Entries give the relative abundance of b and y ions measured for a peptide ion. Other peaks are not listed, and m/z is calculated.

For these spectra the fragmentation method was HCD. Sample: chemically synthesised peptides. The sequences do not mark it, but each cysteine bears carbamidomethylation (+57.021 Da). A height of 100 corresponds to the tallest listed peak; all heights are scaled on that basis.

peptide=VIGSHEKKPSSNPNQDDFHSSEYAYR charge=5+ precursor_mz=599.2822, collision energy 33
[175.119, 24] <y1>
[213.160, 28] <b2>
[270.181, 3] <b3>
[286.645, 2] <y4^2>
[338.182, 16] <y2>
[357.213, 2] <b4>
[409.219, 30] <y3>
[422.226, 3] <b12^3>
[494.272, 3] <b5>
[506.728, 44] <y8^2>
[532.298, 2] <b10^2>
[572.283, 34] <y4>
[576.913, 32] <y14^3>
[580.262, 39] <y9^2>
[623.315, 9] <b6>
[632.836, 94] <b12^2>
[637.775, 16] <y10^2>
[695.289, 36] <y11^2>
[701.325, 15] <y5>
[705.300, 2] <y18^3>
[738.384, 13] <b14^2>
[759.318, 21] <y12^2>
[788.357, 41] <y6>
[816.340, 21] <y13^2>
[864.866, 29] <y14^2>
[875.389, 100] <y7>
[879.505, 4] <b8>
[1012.448, 20] <y8>
[1057.446, 3] <y18^2>
[1159.517, 6] <y9>
[1274.544, 3] <y10>
[1389.571, 2] <y11>

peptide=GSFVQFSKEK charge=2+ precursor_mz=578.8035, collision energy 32
[145.061, 7] <b2>
[147.113, 16] <y1>
[276.155, 12] <y2>
[292.129, 40] <b3>
[383.708, 6] <y6^2>
[391.198, 19] <b4>
[404.250, 15] <y3>
[433.243, 21] <y7^2>
[491.282, 42] <y4>
[506.777, 30] <y8^2>
[519.256, 4] <b5>
[550.293, 11] <y9^2>
[638.351, 83] <y5>
[666.325, 3] <b6>
[753.357, 2] <b7>
[766.409, 100] <y6>
[865.478, 73] <y7>
[1010.494, 7] <b9>
[1012.546, 15] <y8>

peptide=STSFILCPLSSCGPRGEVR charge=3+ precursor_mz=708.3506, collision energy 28
[175.119, 7] <y1>
[189.087, 4] <b2>
[274.187, 7] <y2>
[423.187, 4] <b4>
[536.271, 5] <b5>
[649.356, 3] <b6>
[657.833, 60] <y12^2>
[737.848, 76] <y13^2>
[794.390, 100] <y14^2>
[809.386, 3] <b7>
[850.932, 37] <y15^2>
[924.466, 14] <y16^2>
[930.457, 4] <y8>
[967.982, 13] <y17^2>
[1018.506, 3] <y18^2>

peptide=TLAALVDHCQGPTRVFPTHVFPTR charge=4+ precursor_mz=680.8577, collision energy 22
[175.119, 3] <y1>
[215.139, 58] <b2>
[286.176, 26] <b3>
[310.182, 1] <y5^2>
[357.213, 21] <b4>
[373.219, 18] <y3>
[378.711, 18] <y6^2>
[470.297, 13] <b5>
[477.761, 2] <y8^2>
[518.956, 2] <y13^3>
[520.288, 38] <y4>
[537.963, 3] <y14^3>
[569.366, 4] <b6>
[619.356, 31] <y5>
[633.993, 5] <y16^3>
[679.679, 19] <y17^3>
[684.393, 3] <b7>
[701.358, 43] <b19^3>
[718.022, 31] <y18^3>
[734.381, 37] <b20^3>
[751.044, 42] <y19^3>
[756.415, 3] <y6>
[783.404, 7] <b21^3>
[788.739, 26] <y20^3>
[812.418, 31] <y21^3>
[821.452, 2] <b8>
[836.097, 100] <y22^3>
[883.954, 3] <b16^2>
[983.004, 10] <b18^2>
[1051.534, 4] <b19^2>

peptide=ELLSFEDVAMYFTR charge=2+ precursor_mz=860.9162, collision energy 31
[175.119, 29] <y1>
[243.134, 32] <b2>
[276.167, 8] <y2>
[356.218, 8] <b3>
[423.235, 16] <y3>
[586.298, 35] <y4>
[717.339, 35] <y5>
[788.376, 82] <y6>
[887.444, 54] <y7>
[1002.471, 64] <y8>
[1131.514, 84] <y9>
[1278.582, 52] <y10>
[1365.614, 100] <y11>
[1478.698, 32] <y12>

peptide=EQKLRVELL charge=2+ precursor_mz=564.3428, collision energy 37
[132.102, 29] <y1>
[245.186, 24] <y2>
[258.108, 8] <b2>
[435.792, 5] <y7^2>
[442.253, 6] <b7^2>
[498.795, 3] <b8^2>
[499.287, 6] <b4>
[629.398, 48] <y5>
[655.389, 7] <b5>
[742.482, 83] <y6>
[754.457, 10] <b6>
[870.577, 100] <y7>
[883.500, 34] <b7>
[996.584, 9] <b8>

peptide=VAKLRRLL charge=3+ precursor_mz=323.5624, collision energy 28
[132.102, 1] <y1>
[171.113, 1] <b2>
[245.186, 1] <y2>
[279.198, 1] <y4^2>
[335.740, 1] <y5^2>
[362.751, 1] <b6^2>
[399.787, 16] <y6^2>
[401.287, 1] <y3>
[435.306, 100] <y7^2>
[557.388, 1] <y4>
[670.472, 1] <y5>

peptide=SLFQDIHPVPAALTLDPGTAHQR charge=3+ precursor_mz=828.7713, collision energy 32
[175.119, 4] <y1>
[201.123, 9] <b2>
[220.622, 1] <y3^2>
[303.178, 4] <y2>
[306.664, 1] <y5^2>
[335.175, 2] <y6^2>
[348.192, 3] <b3>
[383.701, 46] <y7^2>
[440.236, 5] <y3>
[441.215, 4] <y8^2>
[476.250, 1] <b4>
[497.757, 1] <y9^2>
[511.274, 5] <y4>
[519.274, 1] <b9^2>
[548.281, 1] <y10^2>
[567.801, 1] <b10^2>
[591.277, 4] <b5>
[603.319, 4] <b11^2>
[604.823, 1] <y11^2>
[612.321, 5] <y5>
[638.838, 5] <b12^2>
[640.341, 1] <y12^2>
[669.343, 10] <y6>
[695.380, 1] <b13^2>
[704.361, 2] <b6>
[724.386, 2] <y14^2>
[745.904, 2] <b14^2>
[766.395, 100] <y7>
[822.447, 1] <y16^2>
[841.420, 9] <b7>
[881.422, 15] <y8>
[890.976, 1] <y17^2>
[938.473, 1] <b8>
[947.518, 1] <y18^2>
[994.506, 6] <y9>
[1005.032, 1] <y19^2>
[1037.542, 10] <b9>
[1069.061, 1] <y20^2>
[1095.554, 7] <y10>
[1134.594, 1] <b10>
[1142.595, 1] <y21^2>
[1205.631, 3] <b11>
[1208.638, 1] <y11>
[1276.668, 10] <b12>
[1350.712, 1] <y13>
[1389.753, 4] <b13>
[1447.765, 2] <y14>
[1490.800, 1] <b14>
[1546.834, 1] <y15>
[1603.884, 1] <b15>
[1643.886, 1] <y16>
[1718.911, 4] <b16>

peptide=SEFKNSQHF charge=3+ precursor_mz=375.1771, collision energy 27
[166.086, 47] <y1>
[217.082, 57] <b2>
[303.145, 75] <y2>
[380.690, 49] <y6^2>
[454.225, 66] <y7^2>
[518.236, 36] <y4>
[632.279, 100] <y5>
[760.374, 17] <y6>

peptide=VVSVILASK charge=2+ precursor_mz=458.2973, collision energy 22
[147.113, 3] <y1>
[199.144, 44] <b2>
[234.145, 1] <y2>
[286.176, 4] <b3>
[305.182, 4] <y3>
[385.245, 2] <b4>
[408.763, 1] <y8^2>
[418.266, 3] <y4>
[531.350, 7] <y5>
[630.419, 4] <y6>
[717.451, 100] <y7>
[816.519, 6] <y8>

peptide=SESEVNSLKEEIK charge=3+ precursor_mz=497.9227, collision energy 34
[147.113, 36] <y1>
[217.082, 100] <b2>
[260.197, 27] <y2>
[389.239, 5] <y3>
[423.750, 6] <y7^2>
[433.157, 1] <b4>
[480.772, 21] <y8^2>
[518.282, 15] <y4>
[530.306, 26] <y9^2>
[594.827, 7] <y10^2>
[638.343, 33] <y11^2>
[646.377, 20] <y5>
[759.461, 14] <y6>
[846.493, 24] <y7>
[960.536, 36] <y8>
[1059.604, 17] <y9>